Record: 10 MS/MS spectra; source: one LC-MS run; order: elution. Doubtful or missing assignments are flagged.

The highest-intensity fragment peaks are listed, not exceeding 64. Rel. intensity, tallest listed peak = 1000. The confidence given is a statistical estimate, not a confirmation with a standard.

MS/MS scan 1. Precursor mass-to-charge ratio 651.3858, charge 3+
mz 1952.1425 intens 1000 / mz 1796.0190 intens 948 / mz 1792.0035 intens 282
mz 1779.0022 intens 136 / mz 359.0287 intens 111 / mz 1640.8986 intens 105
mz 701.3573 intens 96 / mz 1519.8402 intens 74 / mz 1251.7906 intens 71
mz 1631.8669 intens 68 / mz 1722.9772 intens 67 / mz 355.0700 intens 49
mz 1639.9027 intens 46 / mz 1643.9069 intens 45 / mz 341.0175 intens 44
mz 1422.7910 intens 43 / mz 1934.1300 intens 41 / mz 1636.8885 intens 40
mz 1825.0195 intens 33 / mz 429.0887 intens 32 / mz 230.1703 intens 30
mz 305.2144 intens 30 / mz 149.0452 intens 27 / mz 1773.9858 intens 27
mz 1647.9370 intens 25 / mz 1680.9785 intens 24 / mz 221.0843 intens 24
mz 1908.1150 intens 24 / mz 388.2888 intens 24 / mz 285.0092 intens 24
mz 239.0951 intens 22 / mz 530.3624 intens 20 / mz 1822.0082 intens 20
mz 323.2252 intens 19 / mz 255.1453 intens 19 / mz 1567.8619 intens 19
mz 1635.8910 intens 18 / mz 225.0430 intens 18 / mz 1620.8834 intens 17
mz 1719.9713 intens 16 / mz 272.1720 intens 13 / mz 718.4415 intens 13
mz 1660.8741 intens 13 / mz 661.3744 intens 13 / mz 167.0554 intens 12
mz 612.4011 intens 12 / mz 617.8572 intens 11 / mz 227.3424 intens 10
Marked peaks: 272.1720 is y2 +PR, 701.3573 is y7, 617.8572 is y9^2 +TK[+304.2071], 661.3744 is y10^2 +S, 1422.7910 is y11 +T, 1519.8402 is y12 +P, 530.3624 is b2 +K[+304.2071]P, 718.4415 is b4 +TS, 1251.7906 is b6 +TK[+304.2071], 1680.9785 is b11, 255.1453 is y2-NH3, 1952.1425 is precursor, 305.2144 is tag ion
Peptide call: K[+304.2071]PTSTK[+304.2071]PSSSAPR
Match confidence: leaning
Could also be: [+304.2071]-KPTSTK[+304.2071]PSSSAPR (doubtful)
Protein: Microtubule-associated protein 4 (Map4, Q5M7W5)

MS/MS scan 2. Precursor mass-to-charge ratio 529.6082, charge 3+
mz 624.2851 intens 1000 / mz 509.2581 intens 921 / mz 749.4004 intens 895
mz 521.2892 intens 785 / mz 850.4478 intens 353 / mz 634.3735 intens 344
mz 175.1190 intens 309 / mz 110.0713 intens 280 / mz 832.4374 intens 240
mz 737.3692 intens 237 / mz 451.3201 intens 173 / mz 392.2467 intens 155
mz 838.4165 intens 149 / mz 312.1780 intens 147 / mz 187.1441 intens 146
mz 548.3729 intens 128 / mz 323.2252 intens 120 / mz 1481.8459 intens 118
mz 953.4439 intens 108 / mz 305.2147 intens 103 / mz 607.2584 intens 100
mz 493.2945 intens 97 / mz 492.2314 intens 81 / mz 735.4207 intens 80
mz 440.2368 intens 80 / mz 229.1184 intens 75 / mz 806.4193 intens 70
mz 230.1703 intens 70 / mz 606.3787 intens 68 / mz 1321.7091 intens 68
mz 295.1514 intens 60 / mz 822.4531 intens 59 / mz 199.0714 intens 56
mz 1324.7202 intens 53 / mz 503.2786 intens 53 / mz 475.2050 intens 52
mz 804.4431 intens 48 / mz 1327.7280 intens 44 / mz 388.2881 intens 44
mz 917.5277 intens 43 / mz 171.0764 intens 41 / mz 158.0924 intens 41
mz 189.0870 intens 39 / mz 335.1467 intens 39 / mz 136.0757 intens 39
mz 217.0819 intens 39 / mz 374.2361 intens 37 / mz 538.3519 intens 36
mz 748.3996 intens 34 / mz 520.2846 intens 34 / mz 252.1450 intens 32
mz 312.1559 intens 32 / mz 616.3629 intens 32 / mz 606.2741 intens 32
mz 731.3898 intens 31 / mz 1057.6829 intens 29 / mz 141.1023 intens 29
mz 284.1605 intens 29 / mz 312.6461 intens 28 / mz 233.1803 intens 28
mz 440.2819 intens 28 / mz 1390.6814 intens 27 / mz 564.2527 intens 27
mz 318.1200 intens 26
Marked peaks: 175.1190 is y1 +R, 312.1780 is y2 +H, 440.2368 is y3 +Q, 509.2581 is y4 +S[-18.0106], 624.2851 is y5 +D, 312.6461 is y5^2, 737.3692 is y6 +I, 838.4165 is y7 +T, 953.4439 is y8 +D, 392.2467 is b1 +[+304.2071]-S, 521.2892 is b2 +E, 634.3735 is b3 +L, 749.4004 is b4 +D, 850.4478 is b5 +T, 158.0924 is y1-NH3, 295.1514 is y2-NH3, 492.2314 is y4-NH3, 606.2741 is y5-H2O, 607.2584 is y5-NH3, 503.2786 is b2-H2O, 616.3629 is b3-H2O, 731.3898 is b4-H2O, 832.4374 is b5-H2O, 493.2945 is a2, 606.3787 is a3, 822.4531 is a5, 189.0870 is DT-CO internal, 199.0714 is DT-H2O internal, 217.0819 is DT internal, 229.1184 is LD internal, 335.1467 is S[-18.0106]QH internal, 110.0713 is H immonium, 305.2147 is tag ion
Peptide call: [+304.2071]-SELDTIDS[-18.0106]QHR
Match confidence: fairly confident
Mods: a TMTpro tag on the N-terminus and dehydration on S8 | Intensity explained: 80% | Residues whose order the peaks leave open: none

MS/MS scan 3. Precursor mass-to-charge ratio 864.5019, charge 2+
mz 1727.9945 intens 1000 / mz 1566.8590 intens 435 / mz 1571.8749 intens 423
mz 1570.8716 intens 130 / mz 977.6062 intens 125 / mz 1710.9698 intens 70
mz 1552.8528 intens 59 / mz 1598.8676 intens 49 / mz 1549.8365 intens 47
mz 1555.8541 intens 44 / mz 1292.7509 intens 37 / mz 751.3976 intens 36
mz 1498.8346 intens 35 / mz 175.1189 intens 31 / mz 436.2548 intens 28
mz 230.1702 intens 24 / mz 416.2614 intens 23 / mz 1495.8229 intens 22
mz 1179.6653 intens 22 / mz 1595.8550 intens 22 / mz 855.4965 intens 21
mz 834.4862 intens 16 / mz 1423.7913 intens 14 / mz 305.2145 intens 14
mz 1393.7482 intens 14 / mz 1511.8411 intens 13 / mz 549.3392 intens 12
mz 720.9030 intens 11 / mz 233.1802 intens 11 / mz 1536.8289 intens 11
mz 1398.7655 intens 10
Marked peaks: 175.1189 is y1 +R, 416.2614 is y3 +QL, 977.6062 is y5 +K[+304.2071]E, 1179.6653 is y7 +SD, 1292.7509 is y8 +L, 436.2548 is b1 +[+304.2071]-M, 549.3392 is b2 +L, 751.3976 is b4 +SD, 720.9030 is b7^2 +K[+304.2071]EQ, 855.4965 is precursor-H2O^2, 1727.9945 is precursor, 305.2145 is tag ion
Peptide call: [+304.2071]-MLSDK[+304.2071]EQLR
Match confidence: fairly confident
Mods: a TMTpro tag on the N-terminus and a TMTpro tag on K5 | Intensity explained: 48% | Protein: Cullin-associated NEDD8-dissociated protein 1 (Cand1, P97536) | Residues whose order the peaks leave open: S3-D4, K5-E6

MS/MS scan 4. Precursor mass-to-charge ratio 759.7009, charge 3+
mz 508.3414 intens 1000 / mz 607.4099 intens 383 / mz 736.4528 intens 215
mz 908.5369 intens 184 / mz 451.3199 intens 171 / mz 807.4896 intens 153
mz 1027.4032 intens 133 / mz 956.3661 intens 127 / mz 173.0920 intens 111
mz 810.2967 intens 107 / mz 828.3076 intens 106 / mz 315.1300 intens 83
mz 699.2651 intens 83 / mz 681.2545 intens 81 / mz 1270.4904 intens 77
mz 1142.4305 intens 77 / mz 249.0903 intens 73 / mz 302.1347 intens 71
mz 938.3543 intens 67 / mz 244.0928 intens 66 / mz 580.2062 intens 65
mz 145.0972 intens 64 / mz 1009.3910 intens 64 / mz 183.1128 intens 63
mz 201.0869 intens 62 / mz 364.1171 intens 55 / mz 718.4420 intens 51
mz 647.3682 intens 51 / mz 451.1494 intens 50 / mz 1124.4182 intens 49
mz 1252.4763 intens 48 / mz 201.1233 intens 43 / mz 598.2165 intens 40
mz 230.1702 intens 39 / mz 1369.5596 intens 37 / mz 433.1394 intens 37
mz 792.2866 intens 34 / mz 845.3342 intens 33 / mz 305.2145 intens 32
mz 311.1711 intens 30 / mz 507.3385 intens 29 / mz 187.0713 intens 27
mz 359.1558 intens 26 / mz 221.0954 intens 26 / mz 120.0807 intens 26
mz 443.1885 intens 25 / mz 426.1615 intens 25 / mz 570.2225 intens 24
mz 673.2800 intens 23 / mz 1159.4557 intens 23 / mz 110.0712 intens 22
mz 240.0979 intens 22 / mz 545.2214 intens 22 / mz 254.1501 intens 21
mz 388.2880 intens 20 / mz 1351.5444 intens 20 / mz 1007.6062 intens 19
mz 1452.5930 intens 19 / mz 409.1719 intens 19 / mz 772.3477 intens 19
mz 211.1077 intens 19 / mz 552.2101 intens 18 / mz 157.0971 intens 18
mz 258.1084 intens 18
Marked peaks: 451.3199 is y1 +K[+304.2071], 508.3414 is y2 +G, 607.4099 is y3 +V, 736.4528 is y4 +E, 807.4896 is y5 +A, 908.5369 is y6 +T, 1007.6062 is y7 +V, 249.0903 is b2 +M[+15.9949]T, 364.1171 is b3 +D, 451.1494 is b4 +S, 598.2165 is b5 +F, 699.2651 is b6 +T, 828.3076 is b7 +E, 956.3661 is b8 +Q, 1027.4032 is b9 +A, 1142.4305 is b10 +D, 1270.4904 is b11 +Q, 1369.5596 is b12 +V, 718.4420 is y4-H2O, 433.1394 is b4-H2O, 580.2062 is b5-H2O, 681.2545 is b6-H2O, 810.2967 is b7-H2O, 938.3543 is b8-H2O, 1009.3910 is b9-H2O, 1124.4182 is b10-H2O, 1252.4763 is b11-H2O, 1351.5444 is b12-H2O, 1452.5930 is b13-H2O, 221.0954 is a2, 570.2225 is a5, 145.0972 is TA-CO internal, 157.0971 is VG internal, 173.0920 is TA internal, 183.1128 is VT-H2O internal, 187.0713 is AD internal, 201.0869 is AE internal, 201.1233 is VT internal, 240.0979 is EQ-H2O internal, 244.0928 is DQ internal, 258.1084 is EQ internal, 302.1347 is TAE internal, 315.1300 is QAD internal, 359.1558 is TEQ internal, 443.1885 is QADQ internal, 120.0807 is F immonium, 305.2145 is tag ion
Peptide call: M[+15.9949]TDSFTEQADQVTAEVGK[+304.2071]
Match confidence: confident
Mods: oxidation on M1 and a TMTpro tag on K18 | Intensity explained: 91% | Protein: Dihydropteridine reductase (Qdpr, P11348) | Residues whose order the peaks leave open: M1-T2

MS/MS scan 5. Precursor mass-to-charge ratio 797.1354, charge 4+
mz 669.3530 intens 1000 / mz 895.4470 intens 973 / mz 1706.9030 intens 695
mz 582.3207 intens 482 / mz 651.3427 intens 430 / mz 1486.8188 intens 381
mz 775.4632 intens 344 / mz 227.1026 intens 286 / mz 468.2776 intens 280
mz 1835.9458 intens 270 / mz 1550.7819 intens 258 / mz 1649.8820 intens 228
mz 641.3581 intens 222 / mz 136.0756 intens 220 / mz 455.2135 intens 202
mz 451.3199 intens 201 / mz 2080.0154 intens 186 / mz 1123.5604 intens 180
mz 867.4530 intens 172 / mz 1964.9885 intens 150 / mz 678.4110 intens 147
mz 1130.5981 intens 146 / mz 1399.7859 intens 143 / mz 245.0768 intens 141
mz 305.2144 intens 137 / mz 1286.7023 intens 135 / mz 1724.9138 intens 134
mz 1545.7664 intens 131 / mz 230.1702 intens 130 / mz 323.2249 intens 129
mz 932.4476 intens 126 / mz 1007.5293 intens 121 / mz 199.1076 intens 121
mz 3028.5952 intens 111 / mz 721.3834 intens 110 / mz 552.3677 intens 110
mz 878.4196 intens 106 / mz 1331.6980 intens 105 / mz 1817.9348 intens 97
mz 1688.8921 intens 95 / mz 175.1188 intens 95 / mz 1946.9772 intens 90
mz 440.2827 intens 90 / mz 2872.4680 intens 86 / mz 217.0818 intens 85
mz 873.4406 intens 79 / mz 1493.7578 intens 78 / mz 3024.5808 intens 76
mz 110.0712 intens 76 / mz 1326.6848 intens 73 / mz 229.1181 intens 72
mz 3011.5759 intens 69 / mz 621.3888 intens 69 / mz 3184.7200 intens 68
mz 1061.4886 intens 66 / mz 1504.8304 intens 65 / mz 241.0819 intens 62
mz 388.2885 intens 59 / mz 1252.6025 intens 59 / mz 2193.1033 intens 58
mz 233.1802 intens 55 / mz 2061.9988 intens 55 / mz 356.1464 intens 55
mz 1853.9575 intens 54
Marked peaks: 451.3199 is y1 +K[+304.2071], 552.3677 is y2 +T, 873.4406 is y5 +PGS[+79.9663], 468.2776 is b1 +[+304.2071]-Y, 582.3207 is b2 +N, 669.3530 is b3 +S, 895.4470 is b5 +PE, 1123.5604 is b7 +LD, 1252.6025 is b8 +E, 621.3888 is y3-H3PO4, 678.4110 is y4-H3PO4, 775.4632 is y5-H3PO4, 1130.5981 is y8-H3PO4, 1286.7023 is y9-H3PO4, 1399.7859 is y10-H3PO4, 1486.8188 is y11-H3PO4, 1649.8820 is y12-H3PO4, 1706.9030 is y13-H3PO4, 1835.9458 is y14-H3PO4, 1964.9885 is y15-H3PO4, 2080.0154 is y16-H3PO4, 2193.1033 is y17-H3PO4, 651.3427 is b3-H2O, 878.4196 is b5-NH3, 440.2827 is a1, 641.3581 is a3, 867.4530 is a5, 199.1076 is PE-CO internal, 217.0818 is DE-CO internal, 227.1026 is PE internal, 229.1181 is LD internal, 245.0768 is DE internal, 356.1464 is PEE internal, 455.2135 is PELD internal, 136.0756 is Y immonium, 305.2144 is tag ion
Peptide call: [+304.2071]-YNSPELDEEGYSIRPEEPGS[+79.9663]TK[+304.2071]
Match confidence: fairly confident
Mods: a TMTpro tag on the N-terminus, phosphorylation on S20 and a TMTpro tag on K22 | Intensity explained: 76% | Protein: SH3-containing GRB2-like protein 3-interacting protein 1 (Sgip1, P0DJJ3) | Residues whose order the peaks leave open: P4-E5, L6-D7, E9-E17, P18-S20

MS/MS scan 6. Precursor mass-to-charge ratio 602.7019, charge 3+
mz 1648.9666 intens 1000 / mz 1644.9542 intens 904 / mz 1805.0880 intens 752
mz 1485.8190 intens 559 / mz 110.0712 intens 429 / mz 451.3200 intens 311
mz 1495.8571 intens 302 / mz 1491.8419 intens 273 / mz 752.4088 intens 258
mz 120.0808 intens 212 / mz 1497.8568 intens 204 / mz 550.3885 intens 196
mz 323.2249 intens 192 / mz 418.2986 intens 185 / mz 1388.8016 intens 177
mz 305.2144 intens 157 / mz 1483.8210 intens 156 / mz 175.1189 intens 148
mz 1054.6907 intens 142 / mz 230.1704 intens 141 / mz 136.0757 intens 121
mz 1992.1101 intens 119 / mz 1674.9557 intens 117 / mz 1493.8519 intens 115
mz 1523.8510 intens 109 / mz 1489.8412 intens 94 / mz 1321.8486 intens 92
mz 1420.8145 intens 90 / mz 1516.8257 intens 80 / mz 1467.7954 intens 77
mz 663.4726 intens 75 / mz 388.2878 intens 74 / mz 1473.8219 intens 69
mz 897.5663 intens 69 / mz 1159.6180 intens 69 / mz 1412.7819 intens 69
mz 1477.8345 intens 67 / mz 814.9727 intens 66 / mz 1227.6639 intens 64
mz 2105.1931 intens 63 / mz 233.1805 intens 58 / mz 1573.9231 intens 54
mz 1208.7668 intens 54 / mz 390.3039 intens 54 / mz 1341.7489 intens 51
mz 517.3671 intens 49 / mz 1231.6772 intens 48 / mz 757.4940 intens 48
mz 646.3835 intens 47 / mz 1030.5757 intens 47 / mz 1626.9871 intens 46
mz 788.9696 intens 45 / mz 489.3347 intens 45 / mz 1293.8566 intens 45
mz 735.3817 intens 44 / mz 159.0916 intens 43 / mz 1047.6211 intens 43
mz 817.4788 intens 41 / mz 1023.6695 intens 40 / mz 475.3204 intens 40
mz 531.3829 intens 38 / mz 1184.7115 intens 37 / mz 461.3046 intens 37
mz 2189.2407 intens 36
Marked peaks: 175.1189 is y1 +R, 752.4088 is y6, 1184.7115 is y7 +K[+304.2071], 1388.8016 is y9 +GF, 418.2986 is b1 +[+304.2071]-L, 475.3204 is b2 +G, 1054.6907 is b4 +FK[+304.2071], 1208.7668 is b6 +PG, 1321.8486 is b7 +L, 735.3817 is y6-NH3, 390.3039 is a1, 1293.8566 is a7, 120.0808 is F immonium, 136.0757 is Y immonium, 305.2144 is tag ion
Peptide call: [+304.2071]-LGFK[+304.2071]PGLYFR
Match confidence: confident
Mods: a TMTpro tag on the N-terminus and a TMTpro tag on K4 | Intensity explained: 19% | Protein: Sodium-dependent proline transporter (Slc6a7, P28573) | Residues whose order the peaks leave open: P5-G6, Y8-F9

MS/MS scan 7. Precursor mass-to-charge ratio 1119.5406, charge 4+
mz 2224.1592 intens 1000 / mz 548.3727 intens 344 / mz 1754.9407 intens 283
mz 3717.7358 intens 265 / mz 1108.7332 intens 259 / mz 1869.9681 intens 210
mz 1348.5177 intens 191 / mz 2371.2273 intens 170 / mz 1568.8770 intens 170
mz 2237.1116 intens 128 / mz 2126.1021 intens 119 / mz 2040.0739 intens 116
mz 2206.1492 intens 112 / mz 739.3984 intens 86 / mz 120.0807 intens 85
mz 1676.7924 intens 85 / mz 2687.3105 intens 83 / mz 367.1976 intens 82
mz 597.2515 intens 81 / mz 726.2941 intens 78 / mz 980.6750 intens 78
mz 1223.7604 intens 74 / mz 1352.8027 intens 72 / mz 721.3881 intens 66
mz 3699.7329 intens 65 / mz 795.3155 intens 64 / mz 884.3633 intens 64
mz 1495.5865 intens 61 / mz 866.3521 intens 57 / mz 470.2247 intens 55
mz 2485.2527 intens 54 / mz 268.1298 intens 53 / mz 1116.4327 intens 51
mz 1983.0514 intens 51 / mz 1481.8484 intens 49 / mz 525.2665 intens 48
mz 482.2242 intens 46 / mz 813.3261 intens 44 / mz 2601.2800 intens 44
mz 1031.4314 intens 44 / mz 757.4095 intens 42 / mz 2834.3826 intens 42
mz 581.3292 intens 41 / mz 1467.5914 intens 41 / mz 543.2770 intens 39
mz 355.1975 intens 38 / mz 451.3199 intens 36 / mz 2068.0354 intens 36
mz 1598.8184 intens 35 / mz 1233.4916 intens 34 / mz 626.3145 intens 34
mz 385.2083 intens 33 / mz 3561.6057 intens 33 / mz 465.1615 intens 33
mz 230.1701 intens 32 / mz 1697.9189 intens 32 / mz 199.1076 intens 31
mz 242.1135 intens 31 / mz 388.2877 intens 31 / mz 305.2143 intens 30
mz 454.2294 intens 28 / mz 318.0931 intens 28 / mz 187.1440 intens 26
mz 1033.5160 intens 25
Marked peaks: 451.3199 is y1 +K[+304.2071], 548.3727 is y2 +P, 980.6750 is y3 +K[+304.2071], 1108.7332 is y5 +GA, 1223.7604 is y6 +D, 1352.8027 is y7 +E, 1481.8484 is y8 +E, 1568.8770 is y9 +S, 1697.9189 is y10 +E, 1754.9407 is y11 +G, 1869.9681 is y12 +D, 1983.0514 is y13 +L, 2040.0739 is y14 +G, 2224.1592 is y16 +PS, 2371.2273 is y17 +F, 2601.2800 is y19 +DD, 757.4095 is b8, 2206.1492 is y16-H2O, 581.3292 is b6-H2O, 739.3984 is b8-H2O, 187.1440 is a2, 199.1076 is PT internal, 242.1135 is PSG internal, 318.0931 is SDD internal, 355.1975 is VSAP internal, 385.2083 is PTSV internal, 465.1615 is FSDD internal, 470.2247 is PSGLD internal, 482.2242 is PPSAE internal, 543.2770 is PTSVSA internal, 597.2515 is PPSAED internal, 120.0807 is F immonium, 305.2143 is tag ion
Peptide call: TLPTSVSAPPSAEDESAFSDDFPSGLDGESEEDGAK[+304.2071]PK[+304.2071]
Match confidence: fairly confident
Mods: a TMTpro tag on K36 and a TMTpro tag on K38 | Intensity explained: 65% | Residues whose order the peaks leave open: T1-A8, P9-S19, P23-S24, G34-A35

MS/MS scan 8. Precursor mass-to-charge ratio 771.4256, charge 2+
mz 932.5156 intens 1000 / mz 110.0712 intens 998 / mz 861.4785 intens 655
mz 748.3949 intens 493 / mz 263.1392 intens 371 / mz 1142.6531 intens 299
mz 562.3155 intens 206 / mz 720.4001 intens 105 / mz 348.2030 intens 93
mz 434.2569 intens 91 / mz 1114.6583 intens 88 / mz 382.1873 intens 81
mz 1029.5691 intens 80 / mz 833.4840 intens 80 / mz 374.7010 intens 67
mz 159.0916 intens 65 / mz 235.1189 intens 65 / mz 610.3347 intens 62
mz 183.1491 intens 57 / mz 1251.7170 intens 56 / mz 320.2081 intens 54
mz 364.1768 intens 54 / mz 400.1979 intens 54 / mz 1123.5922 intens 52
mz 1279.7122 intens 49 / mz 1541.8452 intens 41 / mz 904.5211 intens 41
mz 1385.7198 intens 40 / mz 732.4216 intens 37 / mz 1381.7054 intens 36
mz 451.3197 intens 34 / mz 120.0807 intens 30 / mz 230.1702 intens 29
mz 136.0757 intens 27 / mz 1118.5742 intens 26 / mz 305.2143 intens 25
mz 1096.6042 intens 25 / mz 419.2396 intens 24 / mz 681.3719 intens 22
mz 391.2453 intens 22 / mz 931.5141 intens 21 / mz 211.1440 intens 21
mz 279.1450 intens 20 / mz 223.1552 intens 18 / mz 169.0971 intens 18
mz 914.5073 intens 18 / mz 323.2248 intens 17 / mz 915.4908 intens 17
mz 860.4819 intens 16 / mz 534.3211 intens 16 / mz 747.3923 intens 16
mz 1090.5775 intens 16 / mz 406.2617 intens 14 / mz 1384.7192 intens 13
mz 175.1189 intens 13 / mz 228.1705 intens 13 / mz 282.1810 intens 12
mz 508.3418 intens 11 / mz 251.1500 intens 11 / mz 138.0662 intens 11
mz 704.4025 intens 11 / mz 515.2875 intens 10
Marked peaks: 263.1392 is y2 +PF, 400.1979 is y3 +H, 610.3347 is y5 +PL, 681.3719 is y6 +A, 434.2569 is b1 +[+304.2071]-E, 562.3155 is b2 +Q, 748.3949 is b3 +W, 861.4785 is b4 +L, 932.5156 is b5 +A, 1029.5691 is b6 +P, 1142.6531 is b7 +L, 1279.7122 is b8 +H, 382.1873 is y3-H2O, 914.5073 is b5-H2O, 915.4908 is b5-NH3, 406.2617 is a1, 534.3211 is a2, 720.4001 is a3, 833.4840 is a4, 904.5211 is a5, 1114.6583 is a7, 1251.7170 is a8, 1541.8452 is precursor, 169.0971 is AP internal, 183.1491 is PL-CO internal, 211.1440 is PL internal, 223.1552 is LH-CO internal, 235.1189 is HP internal, 251.1500 is LH internal, 282.1810 is LAP internal, 348.2030 is PLH internal, 419.2396 is APLH internal, 110.0712 is H immonium, 120.0807 is F immonium, 159.0916 is W immonium, 305.2143 is tag ion
Peptide call: [+304.2071]-EQWLAPLHPF
Match confidence: confident
Mods: a TMTpro tag on the N-terminus | Intensity explained: 89% | Protein: RAS protein activator like 1 (Rasal1, D3ZHY9) | Residues whose order the peaks leave open: P9-F10

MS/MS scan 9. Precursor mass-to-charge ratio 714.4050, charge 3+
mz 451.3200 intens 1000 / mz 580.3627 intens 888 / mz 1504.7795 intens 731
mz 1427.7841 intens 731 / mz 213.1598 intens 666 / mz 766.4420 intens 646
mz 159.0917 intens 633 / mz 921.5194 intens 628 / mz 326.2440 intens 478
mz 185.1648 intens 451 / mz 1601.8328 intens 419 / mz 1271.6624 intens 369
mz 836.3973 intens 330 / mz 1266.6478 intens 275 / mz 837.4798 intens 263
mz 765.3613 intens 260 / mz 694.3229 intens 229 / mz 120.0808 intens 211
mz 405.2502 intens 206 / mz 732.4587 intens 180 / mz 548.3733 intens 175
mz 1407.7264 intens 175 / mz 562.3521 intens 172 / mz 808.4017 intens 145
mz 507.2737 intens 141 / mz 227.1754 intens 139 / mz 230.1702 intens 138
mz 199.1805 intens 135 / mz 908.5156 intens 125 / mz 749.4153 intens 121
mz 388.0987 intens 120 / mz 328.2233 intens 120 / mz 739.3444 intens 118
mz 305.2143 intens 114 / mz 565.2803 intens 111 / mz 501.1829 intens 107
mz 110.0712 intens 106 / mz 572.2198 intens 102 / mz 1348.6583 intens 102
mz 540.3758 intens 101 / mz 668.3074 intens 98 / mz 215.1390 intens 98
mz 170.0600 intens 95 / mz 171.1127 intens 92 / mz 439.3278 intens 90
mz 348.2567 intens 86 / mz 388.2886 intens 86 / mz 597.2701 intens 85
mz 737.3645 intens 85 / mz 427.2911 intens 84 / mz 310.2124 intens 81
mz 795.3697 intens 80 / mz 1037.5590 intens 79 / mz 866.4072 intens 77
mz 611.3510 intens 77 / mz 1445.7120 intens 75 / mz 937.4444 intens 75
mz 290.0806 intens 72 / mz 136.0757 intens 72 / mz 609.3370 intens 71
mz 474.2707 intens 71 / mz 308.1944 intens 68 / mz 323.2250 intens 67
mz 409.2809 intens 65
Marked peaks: 451.3200 is y1 +K[+304.2071], 580.3627 is y2 +E, 766.4420 is y3 +W, 837.4798 is y4 +A, 908.5156 is y5 +A, 1037.5590 is y6 +E, 1407.7264 is y9 +PLC[+57.0215], 1504.7795 is y10 +P, 1601.8328 is y11 +P, 213.1598 is b2 +VI, 326.2440 is b3 +L, 439.3278 is b4 +I, 540.3758 is b5 +T, 562.3521 is y2-H2O, 749.4153 is y3-NH3, 185.1648 is a2, 199.1805 is IL-CO internal, 215.1390 is IT internal, 227.1754 is IL internal, 290.0806 is C[+57.0215]E internal, 308.1944 is PPL internal, 310.2124 is LIT-H2O internal, 328.2233 is LIT internal, 405.2502 is PPPL internal, 565.2803 is PPPLC[+57.0215] internal, 597.2701 is PPLC[+57.0215]E internal, 668.3074 is PPLC[+57.0215]EA internal, 694.3229 is PPPLC[+57.0215]E internal, 159.0917 is W immonium, 305.2143 is tag ion
Peptide call: VILITPPPLC[+57.0215]EAAWEK[+304.2071]
Match confidence: confident
Mods: carbamidomethylation on C10 and a TMTpro tag on K16 | Intensity explained: 61% | Protein: Isoamyl acetate-hydrolyzing esterase 1 homolog (Iah1, Q711G3) | Residues whose order the peaks leave open: V1-I2, P8-C10

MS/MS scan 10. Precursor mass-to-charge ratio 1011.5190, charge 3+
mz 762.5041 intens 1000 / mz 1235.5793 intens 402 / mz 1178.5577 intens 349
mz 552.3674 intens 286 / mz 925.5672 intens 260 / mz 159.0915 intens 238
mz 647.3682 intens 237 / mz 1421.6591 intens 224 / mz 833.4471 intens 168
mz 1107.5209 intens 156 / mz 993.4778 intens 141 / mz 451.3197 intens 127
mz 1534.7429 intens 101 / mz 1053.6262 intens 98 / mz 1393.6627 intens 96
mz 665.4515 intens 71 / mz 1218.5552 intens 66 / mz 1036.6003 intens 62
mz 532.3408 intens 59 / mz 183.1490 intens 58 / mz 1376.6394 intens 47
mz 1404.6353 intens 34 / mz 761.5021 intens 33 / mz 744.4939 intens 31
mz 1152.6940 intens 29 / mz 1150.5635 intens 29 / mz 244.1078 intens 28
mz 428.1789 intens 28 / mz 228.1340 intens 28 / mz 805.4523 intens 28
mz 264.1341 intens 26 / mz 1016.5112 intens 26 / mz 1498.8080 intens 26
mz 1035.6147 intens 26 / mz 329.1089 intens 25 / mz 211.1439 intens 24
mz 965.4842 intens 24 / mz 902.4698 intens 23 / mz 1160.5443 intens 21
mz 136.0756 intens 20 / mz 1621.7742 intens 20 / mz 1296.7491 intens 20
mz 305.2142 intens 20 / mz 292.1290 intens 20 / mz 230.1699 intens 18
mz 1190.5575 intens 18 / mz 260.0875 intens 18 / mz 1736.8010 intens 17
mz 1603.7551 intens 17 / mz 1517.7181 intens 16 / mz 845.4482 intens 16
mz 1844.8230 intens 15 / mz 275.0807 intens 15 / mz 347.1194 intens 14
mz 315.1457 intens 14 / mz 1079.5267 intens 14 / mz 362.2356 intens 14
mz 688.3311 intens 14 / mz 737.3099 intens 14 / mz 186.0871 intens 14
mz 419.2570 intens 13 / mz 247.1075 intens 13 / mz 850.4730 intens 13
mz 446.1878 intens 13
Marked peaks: 451.3197 is y1 +K[+304.2071], 552.3674 is y2 +T, 665.4515 is y3 +I, 762.5041 is y4 +P, 925.5672 is y5 +Y, 1053.6262 is y6 +Q, 1152.6940 is y7 +V, 1296.7491 is y9 +GS, 1498.8080 is y11 +SD, 362.2356 is b1 +[+304.2071]-G, 419.2570 is b2 +G, 532.3408 is b3 +L, 647.3682 is b4 +D, 833.4471 is b5 +W, 993.4778 is b6 +C[+57.0215], 1107.5209 is b7 +N, 1178.5577 is b8 +A, 1235.5793 is b9 +G, 1421.6591 is b10 +W, 1534.7429 is b11 +L, 1621.7742 is b12 +S, 1736.8010 is b13 +D, 744.4939 is y4-H2O, 1035.6147 is y6-H2O, 1036.6003 is y6-NH3, 1160.5443 is b8-H2O, 1218.5552 is b9-NH3, 1404.6353 is b10-NH3, 1517.7181 is b11-NH3, 1603.7551 is b12-H2O, 805.4523 is a5, 965.4842 is a6, 1079.5267 is a7, 1150.5635 is a8, 1393.6627 is a10, 183.1490 is PI-CO internal, 186.0871 is NA internal, 211.1439 is PI internal, 228.1340 is VQ internal, 244.1078 is GW internal, 260.0875 is SDG internal, 264.1341 is QY-CO internal, 275.0807 is C[+57.0215]N internal, 292.1290 is QY internal, 315.1457 is AGW internal, 347.1194 is WC[+57.0215] internal, 136.0756 is Y immonium, 159.0915 is W immonium, 305.2142 is tag ion
Peptide call: [+304.2071]-GGLDWC[+57.0215]NAGWLSDGSVQYPITK[+304.2071]
Match confidence: confident
Mods: a TMTpro tag on the N-terminus, carbamidomethylation on C6 and a TMTpro tag on K22 | Intensity explained: 94% | Protein: Hyaluronan and proteoglycan link protein 1 (Hapln1, P03994) | Residues whose order the peaks leave open: G14-S15

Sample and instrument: The sample comes from Rattus norvegicus. Experimental condition: material: hippocampus; time: young adult (8 weeks old at start); tmt mix: ethanol gavage and water gavage rats; fraction: 8. Cleavage enzyme: trypsin. Note that the instrument was Q Exactive HF.